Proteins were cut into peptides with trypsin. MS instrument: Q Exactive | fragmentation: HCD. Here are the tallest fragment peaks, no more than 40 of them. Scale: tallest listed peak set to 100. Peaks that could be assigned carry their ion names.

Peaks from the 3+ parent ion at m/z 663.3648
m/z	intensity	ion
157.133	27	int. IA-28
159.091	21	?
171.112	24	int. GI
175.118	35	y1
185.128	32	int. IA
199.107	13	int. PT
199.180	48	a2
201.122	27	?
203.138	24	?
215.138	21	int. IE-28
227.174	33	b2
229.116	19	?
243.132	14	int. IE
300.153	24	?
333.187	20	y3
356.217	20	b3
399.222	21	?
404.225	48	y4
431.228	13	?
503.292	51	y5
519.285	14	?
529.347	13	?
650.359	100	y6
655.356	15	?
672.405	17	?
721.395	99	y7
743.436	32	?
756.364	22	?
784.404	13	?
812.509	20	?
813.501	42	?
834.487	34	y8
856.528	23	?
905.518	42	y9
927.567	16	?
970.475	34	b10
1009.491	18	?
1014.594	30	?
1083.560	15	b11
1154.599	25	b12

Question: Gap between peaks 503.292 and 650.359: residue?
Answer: The separation is 147.067, consistent with phenylalanine (F) at residue mass 147.068.

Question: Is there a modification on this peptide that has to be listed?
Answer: Modifications to report: none.

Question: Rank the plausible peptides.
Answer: LIEPTSGNTGIALAFVAASR (0.99)

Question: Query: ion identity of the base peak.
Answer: m/z 650.359 corresponds to y6, i.e. the last 6 residues (FVAASR), charge 1+.

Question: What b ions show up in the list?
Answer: b2, b3, b10, b11 and b12.

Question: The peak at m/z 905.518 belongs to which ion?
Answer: For m/z 905.518, the assignment is y9: the last 9 residues (ALAFVAASR), charge 1+.